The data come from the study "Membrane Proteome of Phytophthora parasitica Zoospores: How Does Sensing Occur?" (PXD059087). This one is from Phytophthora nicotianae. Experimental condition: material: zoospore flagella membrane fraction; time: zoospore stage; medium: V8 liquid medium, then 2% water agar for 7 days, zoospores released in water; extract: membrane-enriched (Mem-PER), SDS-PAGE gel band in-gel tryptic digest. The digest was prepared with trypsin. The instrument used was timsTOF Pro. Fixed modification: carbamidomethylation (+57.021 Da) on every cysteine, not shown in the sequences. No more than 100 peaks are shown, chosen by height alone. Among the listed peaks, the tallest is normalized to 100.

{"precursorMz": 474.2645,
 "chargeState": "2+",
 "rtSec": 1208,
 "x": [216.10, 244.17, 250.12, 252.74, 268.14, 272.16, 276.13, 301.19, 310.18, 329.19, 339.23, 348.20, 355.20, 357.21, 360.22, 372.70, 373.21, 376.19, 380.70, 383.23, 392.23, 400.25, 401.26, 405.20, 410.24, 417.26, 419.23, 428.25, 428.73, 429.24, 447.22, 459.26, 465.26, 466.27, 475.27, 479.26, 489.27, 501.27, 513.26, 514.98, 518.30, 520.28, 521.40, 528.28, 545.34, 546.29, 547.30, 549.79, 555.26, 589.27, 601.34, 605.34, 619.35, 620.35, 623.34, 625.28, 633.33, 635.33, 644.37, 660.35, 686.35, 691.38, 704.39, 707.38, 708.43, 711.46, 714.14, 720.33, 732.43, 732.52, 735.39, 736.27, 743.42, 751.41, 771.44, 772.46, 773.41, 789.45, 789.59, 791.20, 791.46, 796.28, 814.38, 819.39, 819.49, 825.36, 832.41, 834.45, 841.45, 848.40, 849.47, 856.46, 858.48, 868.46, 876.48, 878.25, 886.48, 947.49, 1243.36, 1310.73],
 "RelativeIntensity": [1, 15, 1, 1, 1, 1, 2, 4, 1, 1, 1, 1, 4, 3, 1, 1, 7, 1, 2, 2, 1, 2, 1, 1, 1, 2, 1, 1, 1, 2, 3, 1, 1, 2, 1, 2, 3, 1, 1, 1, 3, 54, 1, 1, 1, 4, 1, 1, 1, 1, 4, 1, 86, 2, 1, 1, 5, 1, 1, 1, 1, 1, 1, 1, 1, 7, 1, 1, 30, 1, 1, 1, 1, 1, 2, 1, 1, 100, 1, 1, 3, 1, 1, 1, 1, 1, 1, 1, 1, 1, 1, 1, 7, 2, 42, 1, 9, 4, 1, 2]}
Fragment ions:
244.17,y2
373.21,y3
520.28,y4
619.35,y5
310.18,y5 2+
732.43,y6
789.45,y7
876.48,y8
216.10,b3
428.25,b5
355.20,y3-H2O
601.34,y5-H2O
771.44,y7-H2O
858.48,y8-H2O
410.24,b5-H2O
686.35,b7-H2O
465.26,prec-H2O 2+
376.19,int VFE
620.35,y5 M+1
Putative peptide: ASGLVFEPK - 99%
Modified residues: none; Elemental formula: C44H70N10O13; Intensity explained: 74%; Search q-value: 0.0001